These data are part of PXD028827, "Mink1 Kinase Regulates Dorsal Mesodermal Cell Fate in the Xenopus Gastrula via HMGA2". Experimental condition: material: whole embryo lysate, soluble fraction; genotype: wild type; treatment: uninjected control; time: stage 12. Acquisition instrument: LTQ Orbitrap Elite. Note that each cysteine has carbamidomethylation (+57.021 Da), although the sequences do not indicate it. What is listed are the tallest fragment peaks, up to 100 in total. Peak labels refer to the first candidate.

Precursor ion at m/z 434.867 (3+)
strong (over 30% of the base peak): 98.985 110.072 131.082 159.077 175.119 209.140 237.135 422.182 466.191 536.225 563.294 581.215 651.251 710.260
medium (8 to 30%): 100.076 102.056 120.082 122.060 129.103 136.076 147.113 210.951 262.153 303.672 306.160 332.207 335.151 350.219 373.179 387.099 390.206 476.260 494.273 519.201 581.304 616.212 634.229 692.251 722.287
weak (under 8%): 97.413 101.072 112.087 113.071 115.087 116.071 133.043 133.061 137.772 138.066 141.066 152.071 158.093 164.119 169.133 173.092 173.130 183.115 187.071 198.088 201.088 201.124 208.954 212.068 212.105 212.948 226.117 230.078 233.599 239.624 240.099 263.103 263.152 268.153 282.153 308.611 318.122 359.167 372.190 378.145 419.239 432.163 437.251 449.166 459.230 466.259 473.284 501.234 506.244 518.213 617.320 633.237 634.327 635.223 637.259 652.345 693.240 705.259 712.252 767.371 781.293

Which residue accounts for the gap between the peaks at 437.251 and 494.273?
The gap amounts to 57.022; the matching residue is glycine (G) at residue mass 57.021.

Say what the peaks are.
175.119: y1, 335.151: y2, 422.182: y3, 536.225: y4, 651.251: y5, 722.287: y6, 237.135: b2, 350.219: b3, 437.251: b4, 494.273: b5, 581.304: b6, 652.345: b7, 767.371: b8, 158.093: y1-NH3, 318.122: y2-NH3, 518.213: y4-H2O, 519.201: y4-NH3, 633.237: y5-H2O, 634.229: y5-NH3, 705.259: y6-NH3, 332.207: b3-H2O, 419.239: b4-H2O, 476.260: b5-H2O, 563.294: b6-H2O, 282.153: b6-H2O²⁺, 634.327: b7-H2O, 209.140: a2, 131.082: int(SA-CO), 141.066: int(SA-H2O), 159.077: int(SA), 173.130: int(LS-CO), 183.115: int(LS-H2O), 187.071: int(AD), 201.124: int(LS), 230.078: int(DN), 110.072: Imm-H, 112.087: Imm-R-NH3, 133.043: Imm-C(cam), 635.223: y5-NH3 iso1

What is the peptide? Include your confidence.
1. HVLSGSADNSCR	confident

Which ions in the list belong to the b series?
b2, b3, b4, b5, b6, b7 and b8.

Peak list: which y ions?
y1, y2, y3, y4, y5 and y6.

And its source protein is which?
Eukaryotic translation initiation factor 3 subunit I (eif3i, Q5EBE8), residues 66 to 77.